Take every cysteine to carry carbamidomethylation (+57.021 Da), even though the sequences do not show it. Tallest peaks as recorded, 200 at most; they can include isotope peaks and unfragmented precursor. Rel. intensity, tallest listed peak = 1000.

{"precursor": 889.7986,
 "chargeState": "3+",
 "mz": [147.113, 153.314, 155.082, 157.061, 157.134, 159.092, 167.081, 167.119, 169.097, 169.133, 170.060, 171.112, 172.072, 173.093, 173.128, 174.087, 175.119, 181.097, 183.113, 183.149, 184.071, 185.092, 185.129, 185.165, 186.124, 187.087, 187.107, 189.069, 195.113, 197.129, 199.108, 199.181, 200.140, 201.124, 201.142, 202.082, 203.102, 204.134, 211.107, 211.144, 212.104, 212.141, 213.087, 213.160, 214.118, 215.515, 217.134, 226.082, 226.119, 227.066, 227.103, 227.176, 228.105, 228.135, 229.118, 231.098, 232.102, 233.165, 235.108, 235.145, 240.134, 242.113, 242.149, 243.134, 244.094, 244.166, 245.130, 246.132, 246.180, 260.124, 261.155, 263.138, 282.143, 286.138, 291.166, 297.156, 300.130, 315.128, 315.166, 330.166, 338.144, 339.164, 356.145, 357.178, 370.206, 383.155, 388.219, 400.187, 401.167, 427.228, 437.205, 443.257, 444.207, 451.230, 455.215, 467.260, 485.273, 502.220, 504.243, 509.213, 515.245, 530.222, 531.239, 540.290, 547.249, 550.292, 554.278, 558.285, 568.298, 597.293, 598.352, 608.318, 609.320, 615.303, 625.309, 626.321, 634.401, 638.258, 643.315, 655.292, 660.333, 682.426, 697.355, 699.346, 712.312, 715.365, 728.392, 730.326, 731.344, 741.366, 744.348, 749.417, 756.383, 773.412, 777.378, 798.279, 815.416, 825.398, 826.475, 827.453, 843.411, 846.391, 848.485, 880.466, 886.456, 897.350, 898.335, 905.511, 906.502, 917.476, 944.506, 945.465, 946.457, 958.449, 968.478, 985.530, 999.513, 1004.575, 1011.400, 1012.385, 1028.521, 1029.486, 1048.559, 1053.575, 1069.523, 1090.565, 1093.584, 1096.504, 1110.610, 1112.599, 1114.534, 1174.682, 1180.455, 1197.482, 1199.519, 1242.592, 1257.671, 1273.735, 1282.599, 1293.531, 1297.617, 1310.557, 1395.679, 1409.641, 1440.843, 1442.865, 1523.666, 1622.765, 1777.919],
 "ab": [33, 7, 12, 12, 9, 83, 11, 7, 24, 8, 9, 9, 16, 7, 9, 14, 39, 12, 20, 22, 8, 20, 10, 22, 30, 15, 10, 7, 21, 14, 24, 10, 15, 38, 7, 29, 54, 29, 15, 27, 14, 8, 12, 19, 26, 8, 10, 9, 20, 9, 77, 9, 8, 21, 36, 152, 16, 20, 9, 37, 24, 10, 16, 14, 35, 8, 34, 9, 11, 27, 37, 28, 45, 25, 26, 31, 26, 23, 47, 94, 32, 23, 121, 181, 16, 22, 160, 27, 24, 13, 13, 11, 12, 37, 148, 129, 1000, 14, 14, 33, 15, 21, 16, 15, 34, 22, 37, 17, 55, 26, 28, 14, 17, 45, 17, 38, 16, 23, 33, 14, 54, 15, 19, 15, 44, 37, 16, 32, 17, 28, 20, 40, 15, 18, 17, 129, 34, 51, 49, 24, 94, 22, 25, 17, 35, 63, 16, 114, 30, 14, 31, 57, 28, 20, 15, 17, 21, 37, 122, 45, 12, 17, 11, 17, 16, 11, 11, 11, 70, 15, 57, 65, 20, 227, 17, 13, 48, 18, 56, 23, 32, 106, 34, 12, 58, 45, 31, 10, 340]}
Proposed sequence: TEVLDDGLPEEVLFGNLDLLPPSGK [98%]
Chemical formula: C120H191N27O41; Monoisotopic mass: 2666.3691 Da; Explained intensity: 37%; Backbone bonds with an ion: 13 of 24; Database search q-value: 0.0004; Neutral mass: 2666.374 Da; Residues the ladder does not order: T1-E2, L4-G7, P9-V12, L13-F14, G15-L17, D18-L19
Annotated peaks:
- 147.113: y1
- 186.124: y2-H2O
- 187.107: y2-NH3
- 203.102: a2
- 204.134: y2
- 213.087: b2-H2O
- 231.098: b2
- 232.102: b2 isotope
- 242.113: int PSG
- 282.143: int PPS
- 286.138: int DGL
- 291.166: y3
- 330.166: b3
- 339.164: int PPSG
- 356.145: int PEE
- 370.206: y4-H2O
- 388.219: y4
- 401.167: int LDDG
- 455.215: int PEEV
- 467.260: y5-H2O
- 485.273: y5
- 568.298: int PEEVL
- 598.352: y6
- 655.292: b6-H2O
- 712.312: b7-H2O
- 715.365: int PEEVLF
- 730.326: b7
- 815.416: a8
- 825.398: b8-H2O
- 826.475: y8
- 843.411: b8
- 1093.584: y11-NH3
- 1110.610: y11
- 1297.617: b12

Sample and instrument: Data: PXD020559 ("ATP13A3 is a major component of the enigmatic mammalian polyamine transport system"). The sample originates from Cricetulus griseus. The protease here was trypsin. Instrument = Q Exactive HF. Peaks come from MaxQuant's processed lists, in which most multiply charged fragments are given as 1+.